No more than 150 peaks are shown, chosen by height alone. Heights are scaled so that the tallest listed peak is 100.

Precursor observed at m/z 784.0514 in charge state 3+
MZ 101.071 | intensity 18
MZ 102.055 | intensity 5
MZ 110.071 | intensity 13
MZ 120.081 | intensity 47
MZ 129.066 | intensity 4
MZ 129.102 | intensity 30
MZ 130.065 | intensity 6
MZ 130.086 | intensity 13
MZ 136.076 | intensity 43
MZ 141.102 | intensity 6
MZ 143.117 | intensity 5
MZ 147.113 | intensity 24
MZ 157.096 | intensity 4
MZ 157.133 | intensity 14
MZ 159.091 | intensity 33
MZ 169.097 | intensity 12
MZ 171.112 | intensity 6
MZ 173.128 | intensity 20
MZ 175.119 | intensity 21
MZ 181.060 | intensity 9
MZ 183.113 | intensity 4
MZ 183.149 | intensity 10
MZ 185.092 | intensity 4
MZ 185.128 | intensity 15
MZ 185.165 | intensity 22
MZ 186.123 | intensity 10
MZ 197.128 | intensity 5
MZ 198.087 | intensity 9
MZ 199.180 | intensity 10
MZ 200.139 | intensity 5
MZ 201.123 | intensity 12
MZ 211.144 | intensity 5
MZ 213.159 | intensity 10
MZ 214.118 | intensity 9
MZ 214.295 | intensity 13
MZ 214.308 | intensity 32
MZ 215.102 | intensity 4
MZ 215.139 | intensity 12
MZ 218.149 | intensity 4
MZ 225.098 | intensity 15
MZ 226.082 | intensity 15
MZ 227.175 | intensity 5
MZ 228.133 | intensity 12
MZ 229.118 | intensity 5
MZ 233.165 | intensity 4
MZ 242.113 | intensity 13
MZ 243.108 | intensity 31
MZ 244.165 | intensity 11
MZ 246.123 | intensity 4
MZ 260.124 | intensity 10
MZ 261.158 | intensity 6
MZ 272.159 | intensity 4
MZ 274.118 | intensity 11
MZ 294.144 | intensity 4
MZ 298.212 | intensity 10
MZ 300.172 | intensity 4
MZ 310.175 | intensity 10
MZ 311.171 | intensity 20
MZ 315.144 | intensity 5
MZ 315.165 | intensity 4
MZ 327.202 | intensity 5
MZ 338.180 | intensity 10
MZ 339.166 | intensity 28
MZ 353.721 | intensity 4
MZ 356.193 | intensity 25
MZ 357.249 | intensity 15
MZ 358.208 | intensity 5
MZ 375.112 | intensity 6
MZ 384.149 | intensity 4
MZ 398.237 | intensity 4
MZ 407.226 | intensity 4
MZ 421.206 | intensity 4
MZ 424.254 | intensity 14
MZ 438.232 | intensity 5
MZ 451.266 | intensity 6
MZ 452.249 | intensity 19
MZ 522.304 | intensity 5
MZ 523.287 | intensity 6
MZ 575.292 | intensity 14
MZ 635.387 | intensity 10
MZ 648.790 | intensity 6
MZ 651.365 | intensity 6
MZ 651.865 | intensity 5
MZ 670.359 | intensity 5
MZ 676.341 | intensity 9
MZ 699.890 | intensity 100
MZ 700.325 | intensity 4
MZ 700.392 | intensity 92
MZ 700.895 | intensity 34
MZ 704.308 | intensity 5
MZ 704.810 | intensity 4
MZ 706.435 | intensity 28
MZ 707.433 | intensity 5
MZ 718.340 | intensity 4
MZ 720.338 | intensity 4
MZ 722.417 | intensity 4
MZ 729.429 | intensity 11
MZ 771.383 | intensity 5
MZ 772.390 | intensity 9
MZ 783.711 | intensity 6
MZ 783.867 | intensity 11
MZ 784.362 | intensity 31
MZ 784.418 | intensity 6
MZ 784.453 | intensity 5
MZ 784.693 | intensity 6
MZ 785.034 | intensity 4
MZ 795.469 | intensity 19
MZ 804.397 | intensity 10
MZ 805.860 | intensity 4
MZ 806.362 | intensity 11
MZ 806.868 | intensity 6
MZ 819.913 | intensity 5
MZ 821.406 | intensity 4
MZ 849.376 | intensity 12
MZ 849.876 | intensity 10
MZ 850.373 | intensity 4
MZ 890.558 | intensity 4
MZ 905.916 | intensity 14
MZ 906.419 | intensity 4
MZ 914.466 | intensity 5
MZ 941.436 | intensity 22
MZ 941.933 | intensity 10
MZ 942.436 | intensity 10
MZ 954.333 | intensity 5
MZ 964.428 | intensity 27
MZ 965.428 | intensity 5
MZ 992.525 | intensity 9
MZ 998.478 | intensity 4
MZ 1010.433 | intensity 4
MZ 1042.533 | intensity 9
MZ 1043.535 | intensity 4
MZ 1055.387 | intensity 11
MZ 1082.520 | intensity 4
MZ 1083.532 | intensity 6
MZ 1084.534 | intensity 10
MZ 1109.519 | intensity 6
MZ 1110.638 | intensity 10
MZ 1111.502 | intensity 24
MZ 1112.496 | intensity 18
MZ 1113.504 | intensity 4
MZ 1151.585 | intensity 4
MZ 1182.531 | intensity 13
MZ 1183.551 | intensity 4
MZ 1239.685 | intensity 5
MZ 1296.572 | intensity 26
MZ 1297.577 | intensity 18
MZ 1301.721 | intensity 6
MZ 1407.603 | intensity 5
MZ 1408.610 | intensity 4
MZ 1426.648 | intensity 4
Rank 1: QNLLAISWQNAFC(cam)QTHQYK - 0.50; or QNLLALSWQNAFC(cam)QTHQYK - 0.50
The I/L forms fit the peaks equally well.
Observed mass: 2349.132 Da
Fragment matches under the best match: a1 (101.07) | imm H (110.07) | imm F (120.08) | y1-H2O (129.10) | y1-NH3 (130.09) | imm Y (136.08) | y1 (147.11) | internal LA-CO (157.13) | imm W (159.09) | internal IS-CO (173.13) | internal IS-H2O (183.11) | internal LA (185.13) | internal LL-CO (199.18) | internal NL-CO (200.14) | internal IS (201.12) | b2-H2O (225.10) | b2-NH3 (226.08) | internal LL (227.18) | internal NL (228.13) | b2 (243.11) | internal SW-CO (246.12) | internal AIS (272.16) | internal SW (274.12) | internal LLA (298.21) | y2 (310.18) | internal WQ (315.14) | b3-H2O (338.18) | b3-NH3 (339.17) | b3 (356.19) | y3-NH3 (421.21) | y3 (438.23) | b4-H2O (451.27) | b4-NH3 (452.25) | b5-H2O (522.30) | b5-NH3 (523.29) | y4 (575.29) | b6-H2O (635.39) | y10++ (648.79) | y5 (676.34) | y11-NH3++ (704.31) | y11-NH3++ isotope (704.81) | b7-H2O (722.42) | y6 (804.40) | y12++ (805.86) | y13++ (849.38) | y13++ isotope (849.88) | y13++ 2nd isotope (850.37) | y14++ (905.92) | y14++ isotope (906.42) | y15++ (941.44) | y15++ isotope (941.93) | y15++ 2nd isotope (942.44) | y7 (964.43) | y7 isotope (965.43) | y8 (1111.50) | y8 isotope (1112.50) | y8 2nd isotope (1113.50) | b10-NH3 (1151.59) | y9 (1182.53) | y10 (1296.57) | y10 isotope (1297.58) | y11-NH3 (1407.60) | y11-NH3 isotope (1408.61)

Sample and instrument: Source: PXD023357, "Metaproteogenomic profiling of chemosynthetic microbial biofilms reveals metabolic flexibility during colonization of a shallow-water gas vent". Conditions of this sample: organism: microbial mat metagenome (Epsilon- and Gammaproteobacteria); material: filamentous microbial biofilm; setting: shallow-water marine gas vent, about 3 m depth; extract: total protein, Laemmli buffer and urea, in-gel trypsin digest; method: label-free nanoLC-MS/MS, C18, Q Exactive HF, data-dependent acquisition. The digesting enzyme was trypsin.